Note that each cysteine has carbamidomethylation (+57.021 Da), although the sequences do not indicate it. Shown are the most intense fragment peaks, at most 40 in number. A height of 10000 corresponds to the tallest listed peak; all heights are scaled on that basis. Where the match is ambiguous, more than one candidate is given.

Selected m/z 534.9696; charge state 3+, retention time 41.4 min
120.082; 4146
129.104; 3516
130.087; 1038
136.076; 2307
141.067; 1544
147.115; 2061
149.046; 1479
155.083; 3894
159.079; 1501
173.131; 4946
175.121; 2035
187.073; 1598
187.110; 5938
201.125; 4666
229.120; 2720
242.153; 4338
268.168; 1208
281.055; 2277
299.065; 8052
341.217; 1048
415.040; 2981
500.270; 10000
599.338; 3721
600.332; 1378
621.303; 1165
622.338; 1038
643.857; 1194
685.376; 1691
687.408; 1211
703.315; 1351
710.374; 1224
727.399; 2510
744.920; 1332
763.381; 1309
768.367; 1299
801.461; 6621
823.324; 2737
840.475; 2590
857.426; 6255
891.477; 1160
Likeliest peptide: [Carbamyl]-ADLQKLKDELASTK
Estimated confidence: 15%
Next best: ADLQK[Carbamyl]LKDELASTK - 10%; ADLQKLK[Carbamyl]DELASTK - 5%
Peak annotations (best match): 129.104 -> y1-H2O, 130.087 -> y1-NH3, 147.115 -> y1, 599.338 -> b10(2+), 622.338 -> y11-NH3(2+), 687.408 -> y12(2+), 744.920 -> y13(2+), 763.381 -> y7, 891.477 -> y8

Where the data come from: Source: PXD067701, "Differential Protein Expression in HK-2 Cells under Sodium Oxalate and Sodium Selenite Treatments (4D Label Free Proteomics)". The material is from Homo sapiens. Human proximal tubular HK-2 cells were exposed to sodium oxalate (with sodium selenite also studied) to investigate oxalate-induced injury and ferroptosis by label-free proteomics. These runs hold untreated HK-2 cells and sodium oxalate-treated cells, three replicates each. Sample details: strain: HK-2; material: cells. The protease used was trypsin. The peptide ions were fragmented by HCD; the mass spectrometer was Q Exactive.